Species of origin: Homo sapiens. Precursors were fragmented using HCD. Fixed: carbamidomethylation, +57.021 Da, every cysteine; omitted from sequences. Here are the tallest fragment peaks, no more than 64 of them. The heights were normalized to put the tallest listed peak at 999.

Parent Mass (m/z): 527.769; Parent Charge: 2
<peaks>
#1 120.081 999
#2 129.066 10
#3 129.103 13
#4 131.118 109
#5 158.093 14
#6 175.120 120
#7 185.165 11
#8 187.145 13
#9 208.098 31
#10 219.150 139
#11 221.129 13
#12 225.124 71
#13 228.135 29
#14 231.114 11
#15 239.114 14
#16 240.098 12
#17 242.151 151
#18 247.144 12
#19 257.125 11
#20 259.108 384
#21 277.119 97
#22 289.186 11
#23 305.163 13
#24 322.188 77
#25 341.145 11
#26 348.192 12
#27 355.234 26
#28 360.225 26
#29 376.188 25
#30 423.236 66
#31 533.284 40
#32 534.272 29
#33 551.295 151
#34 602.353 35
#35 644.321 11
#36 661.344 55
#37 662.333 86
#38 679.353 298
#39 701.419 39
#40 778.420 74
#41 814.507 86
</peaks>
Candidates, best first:
1. (ac)-SFVQQTFR (confidence 99%)
Calculated mass: 1053.5243 Da; Intensity explained: 80%; Organism: Homo sapiens; Precursor neutral mass: 1053.523 Da; Stretches of unproven order: S1-F2
Explained peaks:
120.081,immonium F
158.093,y1-NH3
175.120,y1
219.150,int. FV-CO
228.135,int. VQ
247.144,int. FV
257.125,int. QQ
259.108,b2-H2O
277.119,b2
305.163,y2-NH3
322.188,y2
348.192,a3
376.188,b3
423.236,y3
533.284,y4-H2O
534.272,y4-NH3
551.295,y4
661.344,y5-H2O
662.333,y5-NH3
679.353,y5
778.420,y6
Likely interfering peptide: LQLVLEAAAK, charge 2, m/z 528.33; its peaks: b2 242.151, y3 289.186, b3 355.234, y4 360.225, y6 602.353, y7 701.419, y8 814.507